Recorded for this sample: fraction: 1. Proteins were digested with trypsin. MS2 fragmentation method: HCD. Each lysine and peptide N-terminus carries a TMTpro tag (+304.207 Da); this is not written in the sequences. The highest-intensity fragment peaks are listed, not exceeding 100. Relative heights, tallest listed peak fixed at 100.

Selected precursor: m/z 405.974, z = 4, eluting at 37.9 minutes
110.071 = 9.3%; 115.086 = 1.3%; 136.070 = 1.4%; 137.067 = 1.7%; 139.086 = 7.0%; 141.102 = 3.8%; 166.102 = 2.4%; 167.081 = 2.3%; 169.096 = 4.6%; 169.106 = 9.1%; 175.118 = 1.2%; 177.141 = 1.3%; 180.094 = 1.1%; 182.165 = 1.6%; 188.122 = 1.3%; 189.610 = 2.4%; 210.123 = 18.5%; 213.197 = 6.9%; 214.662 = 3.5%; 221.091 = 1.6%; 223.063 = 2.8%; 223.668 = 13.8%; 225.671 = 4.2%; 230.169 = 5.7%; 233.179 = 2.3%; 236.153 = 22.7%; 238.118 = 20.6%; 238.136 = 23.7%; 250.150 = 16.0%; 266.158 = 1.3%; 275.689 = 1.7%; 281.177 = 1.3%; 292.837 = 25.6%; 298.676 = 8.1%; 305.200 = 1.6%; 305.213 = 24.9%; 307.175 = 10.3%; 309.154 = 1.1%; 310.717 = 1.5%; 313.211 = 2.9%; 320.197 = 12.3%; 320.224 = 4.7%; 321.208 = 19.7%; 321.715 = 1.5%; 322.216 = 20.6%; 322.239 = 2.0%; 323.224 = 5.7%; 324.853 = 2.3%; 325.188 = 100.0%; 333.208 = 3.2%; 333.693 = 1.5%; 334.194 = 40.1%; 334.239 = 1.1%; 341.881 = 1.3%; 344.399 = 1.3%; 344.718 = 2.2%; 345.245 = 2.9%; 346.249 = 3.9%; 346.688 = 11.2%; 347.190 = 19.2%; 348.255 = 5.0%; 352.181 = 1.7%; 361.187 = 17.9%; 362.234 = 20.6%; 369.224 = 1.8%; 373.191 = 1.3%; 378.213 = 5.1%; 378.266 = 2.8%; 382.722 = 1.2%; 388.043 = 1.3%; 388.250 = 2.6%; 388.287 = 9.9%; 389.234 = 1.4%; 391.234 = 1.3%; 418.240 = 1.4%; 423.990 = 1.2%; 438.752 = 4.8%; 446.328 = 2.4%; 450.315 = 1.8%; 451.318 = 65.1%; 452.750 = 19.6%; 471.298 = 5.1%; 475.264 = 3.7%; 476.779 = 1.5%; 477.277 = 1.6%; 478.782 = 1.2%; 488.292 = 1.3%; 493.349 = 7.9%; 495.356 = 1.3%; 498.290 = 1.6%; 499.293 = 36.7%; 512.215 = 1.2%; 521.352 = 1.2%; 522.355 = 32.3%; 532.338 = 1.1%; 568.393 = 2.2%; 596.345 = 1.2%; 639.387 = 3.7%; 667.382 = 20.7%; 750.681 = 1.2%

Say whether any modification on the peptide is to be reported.
Yes, it carries phosphorylation on S7.

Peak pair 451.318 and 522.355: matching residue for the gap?
The step is 71.037; alanine (A) has residue mass 71.037 and matches it.

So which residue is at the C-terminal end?
K (lysine).

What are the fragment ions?
451.318 y1
522.355 y2
362.234 b1
499.293 b2
250.150 b2^2+
596.345 b3
298.676 b3^2+
667.382 b4
334.194 b4^2+
382.722 b5^2+
418.240 b6^2+
344.718 y4-H3PO4^2+
325.188 b4-H2O^2+
452.750 b7-H3PO4^2+
334.239 a1
471.298 a2
639.387 a4
141.102 int. PA-CO
169.096 int. PA
110.071 immonium H
305.213 whole tag

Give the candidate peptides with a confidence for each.
GHPAPAS(+79.97)PAK
Confidence: 99%

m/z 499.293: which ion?
The peak at m/z 499.293 is the ion b2, which here means the first 2 residues (GH), charge 1+.

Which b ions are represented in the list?
b1, b2, b3, b4, b5 and b6.

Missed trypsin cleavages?
No.

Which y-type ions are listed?
y1 and y2.